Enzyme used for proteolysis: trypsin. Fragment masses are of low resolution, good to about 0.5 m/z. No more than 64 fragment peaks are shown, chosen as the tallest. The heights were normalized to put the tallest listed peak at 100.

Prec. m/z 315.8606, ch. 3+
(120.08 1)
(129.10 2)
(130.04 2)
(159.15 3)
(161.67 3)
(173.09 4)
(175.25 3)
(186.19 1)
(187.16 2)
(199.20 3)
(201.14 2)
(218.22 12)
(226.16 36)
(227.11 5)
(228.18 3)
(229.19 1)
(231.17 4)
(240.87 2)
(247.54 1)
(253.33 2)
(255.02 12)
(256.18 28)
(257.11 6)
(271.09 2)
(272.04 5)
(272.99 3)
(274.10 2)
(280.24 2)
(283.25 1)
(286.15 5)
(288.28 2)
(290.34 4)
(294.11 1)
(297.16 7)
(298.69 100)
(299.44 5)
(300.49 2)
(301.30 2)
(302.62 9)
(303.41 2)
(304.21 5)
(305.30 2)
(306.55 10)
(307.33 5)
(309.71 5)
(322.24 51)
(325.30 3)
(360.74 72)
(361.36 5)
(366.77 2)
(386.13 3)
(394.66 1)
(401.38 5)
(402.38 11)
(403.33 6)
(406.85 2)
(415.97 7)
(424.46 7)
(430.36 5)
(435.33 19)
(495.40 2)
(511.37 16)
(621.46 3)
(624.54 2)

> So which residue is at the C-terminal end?
The residue is arginine (R).

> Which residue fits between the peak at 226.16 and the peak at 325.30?
Observed difference: 99.14. Matching residue: valine (V). Residue mass: 99.07.

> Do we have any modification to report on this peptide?
None to report.

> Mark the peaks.
immonium W at 159.15, y1 at 175.25, y3++ at 218.22, b2 at 226.16, b4++ at 256.18, y2 at 322.24, b3 at 325.30, y5++ at 360.74, y3 at 435.33, b4 at 511.37, y4 at 621.46, b5 at 624.54

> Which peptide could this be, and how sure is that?
KPVWIFR [98%]

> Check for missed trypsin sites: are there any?
Missed cleavages: none.